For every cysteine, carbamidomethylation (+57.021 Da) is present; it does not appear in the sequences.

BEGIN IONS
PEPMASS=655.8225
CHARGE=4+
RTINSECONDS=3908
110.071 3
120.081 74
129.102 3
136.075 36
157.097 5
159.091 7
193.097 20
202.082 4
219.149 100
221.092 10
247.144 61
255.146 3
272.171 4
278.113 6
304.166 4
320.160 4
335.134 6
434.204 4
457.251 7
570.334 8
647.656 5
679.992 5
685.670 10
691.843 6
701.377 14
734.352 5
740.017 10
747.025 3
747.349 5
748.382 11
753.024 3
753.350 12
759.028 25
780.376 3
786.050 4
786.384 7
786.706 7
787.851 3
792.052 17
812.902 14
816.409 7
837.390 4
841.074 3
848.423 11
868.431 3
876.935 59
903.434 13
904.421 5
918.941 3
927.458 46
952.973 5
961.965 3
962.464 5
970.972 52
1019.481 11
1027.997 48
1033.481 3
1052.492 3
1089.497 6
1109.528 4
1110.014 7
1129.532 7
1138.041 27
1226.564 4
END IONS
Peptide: VFVGYNSTGAELRHWSDMLANPR
Est. probability: 99%
Alternative assignments: n/a
Elemental formula: C116H174N34O34S | Backbone bonds with an ion: 19 of 22 | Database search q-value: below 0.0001
Ions assigned: 272.17 y_2 | 457.25 y_4 | 570.33 y_5 | 701.38 y_6 | 816.41 y_7 | 903.43 y_8 | 1226.56 y_10 | 691.84 y_11^2 | 748.38 y_12^2 | 812.90 y_13^2 | 848.42 y_14^2 | 876.94 y_15^2 | 927.46 y_16^2 | 970.97 y_17^2 | 647.66 y_17^3 | 1028.00 y_18^2 | 685.67 y_18^3 | 1109.53 y_19^2 | 740.02 y_19^3 | 1138.04 y_20^2 | 759.03 y_20^3 | 792.05 y_21^3 | 841.07 y_22^3 | 247.14 b_2 | 868.43 b_8 | 255.15 y_2-NH3 | 918.94 y_16-NH3^2 | 961.97 y_17-H2O^2 | 962.46 y_17-NH3^2 | 1019.48 y_18-NH3^2 | 1129.53 y_20-NH3^2 | 219.15 a_2 | 129.10 VG-CO internal | 157.10 VG internal | 193.10 GY-CO internal | 202.08 NS internal | 221.09 GY internal | 278.11 YN internal | 304.17 FVG internal | 320.16 VGY internal | 335.13 GYN internal | 434.20 VGYN internal | 110.07 H immonium | 120.08 F immonium | 136.08 Y immonium | 159.09 W immonium

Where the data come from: Species in the dataset: Homo sapiens and Mus musculus. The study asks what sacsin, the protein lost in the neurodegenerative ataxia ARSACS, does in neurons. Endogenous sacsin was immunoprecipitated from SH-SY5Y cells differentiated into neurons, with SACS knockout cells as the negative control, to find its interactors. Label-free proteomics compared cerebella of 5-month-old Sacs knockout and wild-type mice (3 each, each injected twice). Conditions of this sample: strain: C57BL/6; material: cerebellum; genotype: Sacs knockout; extract: whole tissue lysate (8 M urea); method: Orbitrap Exploris 480. Peptides were produced with trypsin as the protease. Fragmented by HCD.